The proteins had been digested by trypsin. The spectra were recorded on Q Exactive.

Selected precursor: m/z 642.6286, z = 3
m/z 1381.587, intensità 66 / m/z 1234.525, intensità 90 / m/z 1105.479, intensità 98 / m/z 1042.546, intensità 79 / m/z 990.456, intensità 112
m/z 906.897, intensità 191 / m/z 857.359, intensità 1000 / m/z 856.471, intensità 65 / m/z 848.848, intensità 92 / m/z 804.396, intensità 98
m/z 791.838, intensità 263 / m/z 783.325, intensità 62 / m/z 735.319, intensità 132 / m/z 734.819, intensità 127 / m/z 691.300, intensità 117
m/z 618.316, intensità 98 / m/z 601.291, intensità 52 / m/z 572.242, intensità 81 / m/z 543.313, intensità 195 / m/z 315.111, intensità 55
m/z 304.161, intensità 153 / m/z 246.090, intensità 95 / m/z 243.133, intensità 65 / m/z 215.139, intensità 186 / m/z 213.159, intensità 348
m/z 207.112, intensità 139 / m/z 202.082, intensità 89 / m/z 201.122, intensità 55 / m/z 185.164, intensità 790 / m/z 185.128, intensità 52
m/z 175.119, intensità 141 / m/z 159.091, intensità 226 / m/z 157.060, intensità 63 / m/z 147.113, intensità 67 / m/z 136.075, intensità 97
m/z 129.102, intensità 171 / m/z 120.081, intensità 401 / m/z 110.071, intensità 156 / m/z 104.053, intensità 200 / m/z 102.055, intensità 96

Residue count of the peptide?
16 amino acid residues.

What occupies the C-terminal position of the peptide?
Arginine, symbol R.

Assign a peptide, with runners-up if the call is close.
IVMNSFEN(+0.98)GEWGKEER
How sure: 0.99

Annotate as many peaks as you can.
857.36 (y14²⁺), 185.16 (a2), 120.08 (imm F), 213.16 (b2), 791.84 (y13²⁺), 159.09 (imm W), 104.05 (imm M), 906.90 (y15²⁺), 304.16 (y2), 175.12 (y1), 735.32 (y12²⁺ M+1), 734.82 (y12²⁺), 691.30 (y11²⁺), 990.46 (y8), 804.40 (y6), 618.32 (y5), 1105.48 (y9), 102.06 (imm E), 246.09 (MN internal), 848.85 (y14-NH3²⁺), 1234.53 (y10), 202.08 (NS internal), 1381.59 (y11), 783.33 (y13-NH3²⁺), 601.29 (y5-NH3)